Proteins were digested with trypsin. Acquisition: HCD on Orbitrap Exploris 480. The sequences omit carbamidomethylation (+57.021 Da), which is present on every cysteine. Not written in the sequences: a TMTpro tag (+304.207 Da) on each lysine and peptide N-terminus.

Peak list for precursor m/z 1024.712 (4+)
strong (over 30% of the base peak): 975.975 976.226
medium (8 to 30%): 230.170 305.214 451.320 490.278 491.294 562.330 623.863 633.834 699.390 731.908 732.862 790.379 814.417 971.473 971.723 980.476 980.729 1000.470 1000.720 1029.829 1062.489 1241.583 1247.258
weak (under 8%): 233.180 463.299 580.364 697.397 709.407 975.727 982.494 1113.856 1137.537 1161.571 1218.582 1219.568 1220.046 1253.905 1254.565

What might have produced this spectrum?
WAHDKFS[Phospho]GEEGEIEDDES[Phospho]GTENREEK
Posterior probability: 90%
Alternatives: WAHDKFS[Phospho]GEEGEIEDDESGT[Phospho]ENREEK [10%]
The fragments leave the site open.

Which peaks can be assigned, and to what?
[(305.214, "tag ion"), (451.320, "y1"), (463.299, "a1"), (490.278, "y5^2"), (491.294, "b1"), (562.330, "b2"), (580.364, "y2"), (623.863, "b5^2"), (633.834, "y8^2"), (697.397, "b6^2"), (699.390, "b3"), (709.407, "y3"), (731.908, "b7-H3PO4^2"), (732.862, "y10-H3PO4^2"), (790.379, "y11-H3PO4^2"), (814.417, "b4"), (982.494, "b12-H3PO4^2"), (1218.582, "b16-H3PO4^2")]

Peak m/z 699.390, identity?
The signal at m/z 699.390 corresponds to b3, namely the first 3 residues (WAH), charge 1+.

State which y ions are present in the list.
y1, y2, y3, y5 and y8.

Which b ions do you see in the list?
b1, b2, b3, b4, b5 and b6.

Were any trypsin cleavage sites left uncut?
missed=2; after K5 and R23.